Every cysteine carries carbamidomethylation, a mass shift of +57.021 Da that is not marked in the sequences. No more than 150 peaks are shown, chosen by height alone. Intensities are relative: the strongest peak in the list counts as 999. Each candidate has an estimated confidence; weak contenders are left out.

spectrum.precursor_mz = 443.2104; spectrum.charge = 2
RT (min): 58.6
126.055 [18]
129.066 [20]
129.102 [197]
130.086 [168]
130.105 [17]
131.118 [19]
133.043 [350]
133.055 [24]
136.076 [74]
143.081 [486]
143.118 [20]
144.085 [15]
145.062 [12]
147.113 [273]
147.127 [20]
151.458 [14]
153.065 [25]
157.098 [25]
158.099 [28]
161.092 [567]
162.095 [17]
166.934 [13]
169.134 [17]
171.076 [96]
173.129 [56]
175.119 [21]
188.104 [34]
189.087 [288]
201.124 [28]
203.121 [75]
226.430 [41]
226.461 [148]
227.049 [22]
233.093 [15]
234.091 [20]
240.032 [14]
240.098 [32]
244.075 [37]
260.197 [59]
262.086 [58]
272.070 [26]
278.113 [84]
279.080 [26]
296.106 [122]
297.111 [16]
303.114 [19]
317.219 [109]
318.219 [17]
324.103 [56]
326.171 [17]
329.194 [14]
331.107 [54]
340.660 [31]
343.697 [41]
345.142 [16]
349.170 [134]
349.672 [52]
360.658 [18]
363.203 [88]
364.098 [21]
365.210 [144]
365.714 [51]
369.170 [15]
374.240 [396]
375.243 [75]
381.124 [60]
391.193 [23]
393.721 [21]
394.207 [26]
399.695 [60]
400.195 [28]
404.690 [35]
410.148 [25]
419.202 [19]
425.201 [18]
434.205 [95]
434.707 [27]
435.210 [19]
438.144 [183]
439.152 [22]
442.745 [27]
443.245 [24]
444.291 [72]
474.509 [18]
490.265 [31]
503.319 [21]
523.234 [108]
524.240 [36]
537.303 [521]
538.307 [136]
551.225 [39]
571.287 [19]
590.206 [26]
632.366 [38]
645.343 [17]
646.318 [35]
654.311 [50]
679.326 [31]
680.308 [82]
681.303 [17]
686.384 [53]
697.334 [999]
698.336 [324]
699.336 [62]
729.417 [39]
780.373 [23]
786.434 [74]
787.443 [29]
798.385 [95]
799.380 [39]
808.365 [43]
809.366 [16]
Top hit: STCYGGIK (firm, 99%)
Explained intensity: 68%
Bonds covered: 7 of 7
Protein: Fibrillin-2 (FBN2, P35556)
Residues: 704-711
Organism: Homo sapiens
Measured neutral mass: 884.406 Da
Residues the ladder does not order: none
Ion assignments:
129.102  y1-H2O
130.086  y1-NH3
130.105  y1-H2O M+1
133.043  imm(C(cam))
136.076  imm(Y)
147.113  y1
161.092  a2
162.095  a2 M+1
171.076  b2-H2O
189.087  b2
234.091  TC-CO internal
244.075  TC-H2O internal
260.197  y2
262.086  TC internal
278.113  YGG internal
296.106  CY-CO internal
297.111  CY-CO internal M+1
317.219  y3
318.219  y3 M+1
324.103  CY internal
331.107  b3-H2O
340.660  y6-NH3++
349.170  y6++
349.672  y6++ M+1
374.240  y4
375.243  y4 M+1
381.124  CYG internal
399.695  y7++
400.195  y7++ M+1
434.205  p-H2O++
434.707  p-H2O++ M+1
435.210  p-H2O++ M+2
438.144  CYGG internal
439.152  CYGG internal M+1
537.303  y5
538.307  y5 M+1
680.308  y6-NH3
697.334  y6
698.336  y6 M+1
699.336  y6 M+2
780.373  y7-H2O
798.385  y7

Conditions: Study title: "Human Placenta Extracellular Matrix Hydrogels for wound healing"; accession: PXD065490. The sample under study is from Homo sapiens. Cleavage enzyme: trypsin. The mass spectrometer was Orbitrap Exploris 480.